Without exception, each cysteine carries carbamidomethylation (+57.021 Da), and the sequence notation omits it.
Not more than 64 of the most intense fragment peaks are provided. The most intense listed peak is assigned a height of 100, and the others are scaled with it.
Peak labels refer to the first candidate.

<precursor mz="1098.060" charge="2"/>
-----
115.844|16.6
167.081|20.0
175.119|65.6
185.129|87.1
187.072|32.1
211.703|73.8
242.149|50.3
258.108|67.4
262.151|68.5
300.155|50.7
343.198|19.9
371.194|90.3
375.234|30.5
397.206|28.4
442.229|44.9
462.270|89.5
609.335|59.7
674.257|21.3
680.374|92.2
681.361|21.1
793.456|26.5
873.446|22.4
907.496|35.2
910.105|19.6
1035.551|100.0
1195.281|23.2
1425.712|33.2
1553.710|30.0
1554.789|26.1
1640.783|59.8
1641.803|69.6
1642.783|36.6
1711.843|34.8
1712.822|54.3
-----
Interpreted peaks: 175.119 = y1, 262.151 = y2, 375.234 = y3, 462.270 = y4, 609.335 = y5, 680.374 = y6, 793.456 = y7, 907.496 = y8, 1035.551 = y9, 1425.712 = y12, 1640.783 = y14, 1711.843 = y15, 185.129 = b2, 242.149 = b3, 371.194 = b4, 343.198 = a4, 187.072 = int(GE), 258.108 = int(AGE), 300.155 = int(GEL)
Likeliest peptide: LAGELASQM[+31.9898]QVQNIAFSLSR (90%)
PTMs: dioxidation on M9; Formula: C93H155N27O32S; Monoisotopic mass: 2194.1052 Da; Bonds covered: 15 of 19; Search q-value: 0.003; Protein's organism: Cupriavidus necator; Precursor neutral mass: 2194.105 Da; Residues the ladder does not order: L1-A2, S7-Q8, M9-V11

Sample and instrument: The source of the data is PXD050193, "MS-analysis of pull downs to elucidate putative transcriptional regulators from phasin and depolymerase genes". The sample was prepared from Cupriavidus necator H16. Experimental condition: strain: Re2058/pCB113 (derived from H16); material: promoter pull-down eluate from crude protein extract; medium: mineral salts medium with canola oil and urea; treatment: promoter DNA pull-down. Protein digestion was performed with trypsin. Recorded on Q Exactive HF. The software merged each recognised isotope cluster into one peak at charge 1.